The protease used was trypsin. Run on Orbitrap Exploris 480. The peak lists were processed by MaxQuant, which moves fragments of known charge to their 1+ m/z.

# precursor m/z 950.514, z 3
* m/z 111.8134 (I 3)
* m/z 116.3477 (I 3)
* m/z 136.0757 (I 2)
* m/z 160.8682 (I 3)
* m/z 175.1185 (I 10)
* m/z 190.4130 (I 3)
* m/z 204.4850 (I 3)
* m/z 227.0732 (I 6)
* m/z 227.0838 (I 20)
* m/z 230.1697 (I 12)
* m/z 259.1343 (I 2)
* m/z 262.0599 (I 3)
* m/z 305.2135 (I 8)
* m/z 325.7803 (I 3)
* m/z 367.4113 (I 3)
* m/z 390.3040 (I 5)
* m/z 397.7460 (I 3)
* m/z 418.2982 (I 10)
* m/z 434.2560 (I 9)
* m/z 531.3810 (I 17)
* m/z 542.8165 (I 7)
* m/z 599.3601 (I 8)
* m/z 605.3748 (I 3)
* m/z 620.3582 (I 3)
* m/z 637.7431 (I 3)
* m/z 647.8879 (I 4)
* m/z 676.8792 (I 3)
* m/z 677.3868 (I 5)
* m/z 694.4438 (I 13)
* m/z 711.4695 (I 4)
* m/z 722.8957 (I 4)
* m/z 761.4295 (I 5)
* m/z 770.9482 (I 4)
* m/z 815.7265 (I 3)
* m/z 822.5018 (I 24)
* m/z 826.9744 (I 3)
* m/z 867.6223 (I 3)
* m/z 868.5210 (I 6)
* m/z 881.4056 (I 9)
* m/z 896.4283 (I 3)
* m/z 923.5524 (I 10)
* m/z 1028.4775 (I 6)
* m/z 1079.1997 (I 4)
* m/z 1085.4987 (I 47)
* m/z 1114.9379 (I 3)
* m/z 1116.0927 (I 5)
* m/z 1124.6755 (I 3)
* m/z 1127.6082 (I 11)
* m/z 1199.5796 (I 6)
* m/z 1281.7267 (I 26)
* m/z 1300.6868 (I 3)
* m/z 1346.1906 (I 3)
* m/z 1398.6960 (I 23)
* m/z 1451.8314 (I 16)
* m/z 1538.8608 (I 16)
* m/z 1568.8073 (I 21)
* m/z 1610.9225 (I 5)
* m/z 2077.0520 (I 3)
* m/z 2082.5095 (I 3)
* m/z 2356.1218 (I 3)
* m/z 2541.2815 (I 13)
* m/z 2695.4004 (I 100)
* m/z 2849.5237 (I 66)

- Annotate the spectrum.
  2849.5237 is parent, 1085.4987 is y10, 1281.7267 is b7, 1398.6960 is y13, 1568.8073 is y15, 1538.8608 is b10, 1451.8314 is b9, 175.1185 is y1, 881.4056 is y8, 434.2560 is b1, 305.2135 is tag ion, 1028.4775 is y9, 677.3868 is b8++ isotope, 761.4295 is b10-NH3++, 676.8792 is b8++, 620.3582 is b3

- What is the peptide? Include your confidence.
  1) (+304.21)-ESVGK(+304.21)GDAVSLIGFGTFSQGER (99%)

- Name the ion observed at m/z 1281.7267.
  Assignment for m/z 1281.7267: b7, i.e. the first 7 residues (ESVGKGD), charge 1+.